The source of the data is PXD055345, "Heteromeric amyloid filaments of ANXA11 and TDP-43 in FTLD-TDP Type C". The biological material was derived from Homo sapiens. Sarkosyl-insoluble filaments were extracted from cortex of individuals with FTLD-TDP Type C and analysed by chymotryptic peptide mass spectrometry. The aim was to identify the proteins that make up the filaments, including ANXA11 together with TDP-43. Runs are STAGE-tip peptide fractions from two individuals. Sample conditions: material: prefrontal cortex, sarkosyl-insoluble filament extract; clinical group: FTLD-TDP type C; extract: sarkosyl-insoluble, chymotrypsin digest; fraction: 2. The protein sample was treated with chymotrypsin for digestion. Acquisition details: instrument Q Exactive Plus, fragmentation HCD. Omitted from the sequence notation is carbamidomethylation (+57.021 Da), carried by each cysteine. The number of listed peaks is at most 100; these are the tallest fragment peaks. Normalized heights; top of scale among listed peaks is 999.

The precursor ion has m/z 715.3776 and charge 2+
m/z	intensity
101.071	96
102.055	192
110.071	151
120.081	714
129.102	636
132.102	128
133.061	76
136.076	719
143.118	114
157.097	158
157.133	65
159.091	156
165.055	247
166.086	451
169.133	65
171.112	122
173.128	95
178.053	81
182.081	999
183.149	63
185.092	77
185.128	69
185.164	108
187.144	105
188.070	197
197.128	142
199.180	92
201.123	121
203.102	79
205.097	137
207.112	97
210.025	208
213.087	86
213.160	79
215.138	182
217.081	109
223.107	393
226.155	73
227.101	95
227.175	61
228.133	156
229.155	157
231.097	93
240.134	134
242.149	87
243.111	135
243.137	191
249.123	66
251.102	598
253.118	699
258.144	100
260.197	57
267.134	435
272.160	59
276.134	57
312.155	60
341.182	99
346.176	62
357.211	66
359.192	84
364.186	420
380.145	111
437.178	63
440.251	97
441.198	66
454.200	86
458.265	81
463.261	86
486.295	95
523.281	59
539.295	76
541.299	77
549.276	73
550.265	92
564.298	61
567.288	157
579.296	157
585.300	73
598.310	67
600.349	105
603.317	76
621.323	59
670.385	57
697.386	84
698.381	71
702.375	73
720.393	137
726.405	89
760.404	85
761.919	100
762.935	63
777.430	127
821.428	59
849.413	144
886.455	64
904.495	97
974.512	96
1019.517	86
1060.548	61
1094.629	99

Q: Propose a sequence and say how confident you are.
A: SYLVTGVTTVGVAY [good]

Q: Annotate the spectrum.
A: [(182.081, "y1"), (253.118, "y2"), (251.102, "b2"), (364.186, "b3"), (564.298, "b5"), (621.323, "b6"), (720.393, "b7"), (346.176, "b3-18"), (603.317, "b6-18"), (702.375, "b7-18"), (223.107, "a2"), (228.133, "int. GVA"), (240.134, "int. VTG-18"), (258.144, "int. VTG"), (357.211, "int. VTGV"), (359.192, "int. TGVT"), (136.076, "imm(Y)")]

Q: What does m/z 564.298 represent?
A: The peak at m/z 564.298 belongs to b5, i.e. the first 5 residues (SYLVT), charge 1+.